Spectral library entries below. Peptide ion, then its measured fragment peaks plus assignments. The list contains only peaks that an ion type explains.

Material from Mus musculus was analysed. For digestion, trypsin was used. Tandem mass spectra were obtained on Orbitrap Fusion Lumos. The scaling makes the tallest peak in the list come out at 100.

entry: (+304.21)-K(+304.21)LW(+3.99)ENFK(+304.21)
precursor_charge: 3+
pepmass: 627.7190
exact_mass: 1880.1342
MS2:
120.081[19] <imm F>
305.214[70] <whole tag>
451.319[100] <y1>
598.388[60] <y2>
621.716[11] <precursor-H2O(3+)>
712.430[77] <y3>
737.516[69] <b1>
822.605[16] <a2>
823.462[12] <y4-H2O>
841.473[60] <y4>
850.601[35] <b2>
1014.518[22] <y5-NH3>
1031.546[52] <y5>
1040.675[52] <b3>
1144.631[53] <y6>
1169.717[48] <b4>
1283.757[54] <b5>
1402.832[15] <a6>
1430.828[38] <b6>
//
Assignment confidence: 90%

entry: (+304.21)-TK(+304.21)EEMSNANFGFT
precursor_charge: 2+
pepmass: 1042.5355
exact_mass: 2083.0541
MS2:
120.081[28] <imm F>
177.102[6] <int(FG-CO)>
186.087[3] <int(NA)>
205.097[7] <int(FG)>
234.123[5] <int(NF-CO)>
249.123[4] <y2-H2O>
262.118[11] <int(NF)>
267.134[8] <y2>
305.214[10] <whole tag>
306.145[5] <y3-H2O>
319.140[7] <int(NFG)>
352.166[3] <int(FGF)>
406.262[10] <b1>
798.421[6] <b9-H2O(2+)>
838.567[4] <b2>
900.465[3] <b11-H2O(2+)>
967.607[15] <b3>
1068.654[4] <a4>
1096.649[44] <b4>
1199.697[7] <a5>
1227.691[24] <b5>
1286.729[6] <a6>
1296.706[4] <b6-H2O>
1314.721[23] <b6>
1400.770[10] <a7>
1410.754[8] <b7-H2O>
1428.765[77] <b7>
1471.808[18] <a8>
1499.801[61] <b8>
1585.849[15] <a9>
1596.821[18] <b9-NH3>
1613.845[100] <b9>
1732.920[14] <a10>
1743.894[4] <b10-NH3>
1760.914[19] <b10>
1800.911[9] <b11-NH3>
1817.934[21] <b11>
//
Assignment confidence: 99%

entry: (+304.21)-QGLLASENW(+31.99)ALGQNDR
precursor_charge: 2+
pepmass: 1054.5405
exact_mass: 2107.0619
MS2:
158.092[7] <y1-NH3>
175.119[78] <y1>
290.147[10] <y2>
305.215[24] <whole tag>
387.163[10] <y3-NH3>
404.188[9] <y3>
405.279[24] <a1>
433.274[70] <b1>
490.296[51] <b2>
532.249[8] <y4>
572.243[12] <y5-NH3>
575.385[42] <a3>
589.271[32] <y5>
603.379[71] <b3>
688.471[8] <a4>
702.354[13] <y6>
716.465[50] <b4>
773.392[21] <y7>
787.502[31] <b5>
874.534[11] <b6>
974.435[100] <y8-NH3>
991.463[6] <y8>
1003.576[9] <b7>
1045.538[7] <precursor-H2O(2+)>
1088.480[9] <y9-NH3>
1105.504[38] <y9>
1117.621[8] <b8>
1234.546[14] <y10>
1321.577[36] <y11>
1335.688[9] <b9>
1375.598[6] <y12-NH3>
1392.617[54] <y12>
1406.723[9] <b10>
1488.682[5] <y13-NH3>
1505.699[40] <y13>
1519.809[8] <b11>
1618.792[9] <y14>
1675.804[45] <y15>
//
Assignment confidence: 90%